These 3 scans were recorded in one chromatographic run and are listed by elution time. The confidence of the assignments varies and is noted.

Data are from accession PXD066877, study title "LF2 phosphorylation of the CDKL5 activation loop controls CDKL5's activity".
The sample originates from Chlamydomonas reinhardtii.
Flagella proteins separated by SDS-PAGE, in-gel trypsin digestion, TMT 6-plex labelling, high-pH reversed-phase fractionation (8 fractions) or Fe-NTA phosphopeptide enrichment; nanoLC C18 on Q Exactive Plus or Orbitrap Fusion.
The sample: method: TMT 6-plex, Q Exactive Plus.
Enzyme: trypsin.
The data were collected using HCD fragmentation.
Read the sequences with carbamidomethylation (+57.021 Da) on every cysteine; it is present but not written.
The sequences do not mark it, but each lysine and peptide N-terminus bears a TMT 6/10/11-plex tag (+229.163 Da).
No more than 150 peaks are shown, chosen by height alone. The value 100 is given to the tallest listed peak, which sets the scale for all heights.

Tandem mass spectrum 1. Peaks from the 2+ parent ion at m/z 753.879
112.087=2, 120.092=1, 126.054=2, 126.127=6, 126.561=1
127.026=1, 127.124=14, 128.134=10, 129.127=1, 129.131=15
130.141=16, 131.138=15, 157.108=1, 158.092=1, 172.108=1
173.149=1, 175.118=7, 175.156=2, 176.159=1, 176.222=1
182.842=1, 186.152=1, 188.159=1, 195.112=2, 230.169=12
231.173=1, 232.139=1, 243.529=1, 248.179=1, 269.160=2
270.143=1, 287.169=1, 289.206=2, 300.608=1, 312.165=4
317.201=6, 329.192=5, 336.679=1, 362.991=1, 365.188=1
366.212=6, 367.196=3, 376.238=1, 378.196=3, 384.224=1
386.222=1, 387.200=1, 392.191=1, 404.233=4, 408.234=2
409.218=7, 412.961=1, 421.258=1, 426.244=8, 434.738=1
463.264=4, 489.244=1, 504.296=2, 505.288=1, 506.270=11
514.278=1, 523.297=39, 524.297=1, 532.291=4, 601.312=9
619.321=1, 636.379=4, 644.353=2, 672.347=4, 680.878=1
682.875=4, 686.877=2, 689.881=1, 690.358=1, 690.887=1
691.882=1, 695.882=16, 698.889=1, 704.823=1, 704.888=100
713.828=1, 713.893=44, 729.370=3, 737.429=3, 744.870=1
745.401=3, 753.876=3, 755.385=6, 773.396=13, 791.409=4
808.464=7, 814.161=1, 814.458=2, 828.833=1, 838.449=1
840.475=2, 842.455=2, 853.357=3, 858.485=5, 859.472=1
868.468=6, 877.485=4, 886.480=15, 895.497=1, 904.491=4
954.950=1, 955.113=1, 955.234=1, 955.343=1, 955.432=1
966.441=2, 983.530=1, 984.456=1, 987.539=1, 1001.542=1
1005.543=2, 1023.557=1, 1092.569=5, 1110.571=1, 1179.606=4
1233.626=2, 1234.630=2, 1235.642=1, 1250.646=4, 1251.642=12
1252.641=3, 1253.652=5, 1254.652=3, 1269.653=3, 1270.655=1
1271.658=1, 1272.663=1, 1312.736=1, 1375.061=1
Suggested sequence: SSQS[Phospho]ATLPPPGR (99%)
PTMs: phosphorylation on S4; Elemental formula: C58[13C]4H105N17[15N]O23P; Monoisotopic mass: 1505.7442 Da; Share of listed intensity explained: 66%; Source protein: EF-hand domain-containing protein (CHLRE_12g505250v5, A8IJV3); Organism: Chlamydomonas reinhardtii
Peak annotations: imm. R-NH3 112.087 | tag reporter 126.127 | tag reporter 127.124 | tag reporter 128.134 | tag reporter 129.127 | tag reporter 129.131 | tag reporter 130.141 | tag reporter 131.138 | y1-H2O 157.108 | y1-NH3 158.092 | y1 175.118 | internal PP 195.112 | cleaved tag 230.169 | cleaved tag isotope 231.173 | y2 232.139 | a1 289.206 | y3-NH3 312.165 | b1 317.201 | y3 329.192 | a2 376.238 | b2-H2O 386.222 | b2 404.233 | y4-H2O 408.234 | y4-NH3 409.218 | y4 426.244 | a3 504.296 | y5-NH3 506.270 | b3-H2O 514.278 | y5 523.297 | y5 isotope 524.297 | b3 532.291 | b4-H3PO4 601.312 | y6 636.379 | b5-H3PO4 672.347 | p-H3PO4²⁺ 704.888 | y7 737.429 | p-H2O²⁺ 744.870 | p²⁺ 753.876 | b6-H3PO4 773.396 | y8 808.464 | b6-H2O 853.357 | y9-H3PO4 877.485 | b7-H3PO4 886.480 | b7-H2O 966.441 | b8-H3PO4 983.530 | b7 984.456 | y10-H3PO4 1005.543 | y11-H3PO4 1092.569

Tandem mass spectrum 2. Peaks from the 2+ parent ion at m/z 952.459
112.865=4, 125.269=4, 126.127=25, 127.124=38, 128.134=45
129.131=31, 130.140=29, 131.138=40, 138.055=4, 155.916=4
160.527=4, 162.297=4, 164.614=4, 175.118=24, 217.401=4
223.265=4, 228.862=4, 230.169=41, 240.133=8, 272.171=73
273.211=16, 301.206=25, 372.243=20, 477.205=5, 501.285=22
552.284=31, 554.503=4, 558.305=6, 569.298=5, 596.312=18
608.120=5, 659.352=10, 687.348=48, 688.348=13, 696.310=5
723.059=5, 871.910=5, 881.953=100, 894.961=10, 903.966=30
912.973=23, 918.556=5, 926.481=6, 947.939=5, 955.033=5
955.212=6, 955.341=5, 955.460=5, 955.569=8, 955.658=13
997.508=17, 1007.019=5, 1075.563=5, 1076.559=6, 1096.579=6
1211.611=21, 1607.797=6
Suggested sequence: AAEGEPAAAVNGPTS[Phospho]PR (90%); AAEGEPAAAVNGPT[Phospho]SPR (5%)
Localization is not certain.
PTMs: phosphorylation on S15; Elemental formula: C74[13C]4H128N22[15N]O30P; Monoisotopic mass: 1902.9040 Da; Share of listed intensity explained: 61%; Source protein: VIT domain-containing protein (CHLRE_06g297800v5, A0A2K3DQQ3); Organism: Chlamydomonas reinhardtii
Peak annotations (first sequence): tag reporter 126.127 | tag reporter 127.124 | tag reporter 128.134 | tag reporter 129.131 | tag reporter 130.140 | tag reporter 131.138 | y1 175.118 | cleaved tag 230.169 | internal PAA 240.133 | y2 272.171 | a1 273.211 | b1 301.206 | b2 372.243 | b3 501.285 | b4 558.305 | y6-H3PO4 596.312 | a5 659.352 | b5 687.348 | b5 isotope 688.348 | b8 926.481 | b9 997.508 | b10 1096.579

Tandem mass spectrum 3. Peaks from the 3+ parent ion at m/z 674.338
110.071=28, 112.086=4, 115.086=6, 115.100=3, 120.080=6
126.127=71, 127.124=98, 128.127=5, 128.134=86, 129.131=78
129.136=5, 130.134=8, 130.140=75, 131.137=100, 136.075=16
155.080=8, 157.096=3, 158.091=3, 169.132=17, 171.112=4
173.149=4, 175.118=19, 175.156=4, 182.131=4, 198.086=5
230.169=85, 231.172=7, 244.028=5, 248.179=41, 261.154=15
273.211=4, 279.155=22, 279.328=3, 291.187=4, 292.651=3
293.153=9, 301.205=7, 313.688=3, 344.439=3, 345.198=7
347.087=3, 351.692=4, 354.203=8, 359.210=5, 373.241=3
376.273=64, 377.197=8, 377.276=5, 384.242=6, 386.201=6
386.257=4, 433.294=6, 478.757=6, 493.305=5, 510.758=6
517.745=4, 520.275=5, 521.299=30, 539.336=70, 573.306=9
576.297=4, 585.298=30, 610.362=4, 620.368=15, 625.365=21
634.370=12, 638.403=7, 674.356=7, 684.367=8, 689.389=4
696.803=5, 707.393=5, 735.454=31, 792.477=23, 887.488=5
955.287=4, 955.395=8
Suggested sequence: AM[Oxidation]HVSY[Phospho]SQGPVYK (70%); AM[Oxidation]HVS[Phospho]YSQGPVYK (25%); AM[Oxidation]HVSYS[Phospho]QGPVYK (5%)
Localization is not certain.
Source protein: Uncharacterized protein (CHLRE_06g261900v5, A8HXB8); Organism: Chlamydomonas reinhardtii
Peak annotations (first sequence): imm. H 110.071 | tag reporter 126.127 | tag reporter 127.124 | tag reporter 128.127 | tag reporter 128.134 | tag reporter 129.131 | tag reporter 129.136 | tag reporter 130.134 | tag reporter 130.140 | tag reporter 131.137 | imm. Y 136.075 | cleaved tag 230.169 | cleaved tag isotope 231.172 | a1 273.211 | b3²⁺ 293.153 | b1 301.205 | y1 376.273 | b5-H2O²⁺ 377.197 | y1 isotope 377.276 | b2-CH4SO 384.242 | b5²⁺ 386.201 | b3-CH4SO 521.299 | y2 539.336 | b3 585.298 | b4-CH4SO 620.368 | y3 638.403 | b4 684.367 | y4 735.454 | y5 792.477